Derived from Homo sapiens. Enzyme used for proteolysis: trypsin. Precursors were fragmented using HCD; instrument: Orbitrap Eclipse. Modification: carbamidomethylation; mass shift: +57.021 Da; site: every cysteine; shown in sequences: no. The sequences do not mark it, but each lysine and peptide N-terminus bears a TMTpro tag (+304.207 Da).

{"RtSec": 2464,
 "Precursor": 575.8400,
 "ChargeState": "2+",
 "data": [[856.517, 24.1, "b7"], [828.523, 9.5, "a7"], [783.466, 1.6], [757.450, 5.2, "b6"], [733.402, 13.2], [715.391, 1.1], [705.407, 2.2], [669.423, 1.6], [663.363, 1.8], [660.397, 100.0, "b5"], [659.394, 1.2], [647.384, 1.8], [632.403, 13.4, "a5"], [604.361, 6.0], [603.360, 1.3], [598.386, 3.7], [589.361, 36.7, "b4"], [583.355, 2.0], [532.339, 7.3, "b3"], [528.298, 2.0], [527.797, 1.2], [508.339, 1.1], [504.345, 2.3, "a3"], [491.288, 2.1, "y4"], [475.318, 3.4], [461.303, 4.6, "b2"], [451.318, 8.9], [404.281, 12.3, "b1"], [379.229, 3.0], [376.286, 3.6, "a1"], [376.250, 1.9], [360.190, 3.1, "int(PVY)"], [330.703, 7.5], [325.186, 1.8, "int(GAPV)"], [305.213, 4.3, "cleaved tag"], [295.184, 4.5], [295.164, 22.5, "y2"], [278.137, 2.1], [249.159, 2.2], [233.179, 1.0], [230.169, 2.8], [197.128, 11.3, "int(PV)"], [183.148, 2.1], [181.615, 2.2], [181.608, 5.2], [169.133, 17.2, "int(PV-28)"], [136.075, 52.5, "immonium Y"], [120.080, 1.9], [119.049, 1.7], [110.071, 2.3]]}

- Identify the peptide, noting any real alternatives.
  VGAGAPVYL (very strong)

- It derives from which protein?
  Histone H2A type 1-B/E (H2AC4, P04908), residues 44 to 52; the same sequence is also encoded elsewhere (other genes: 9).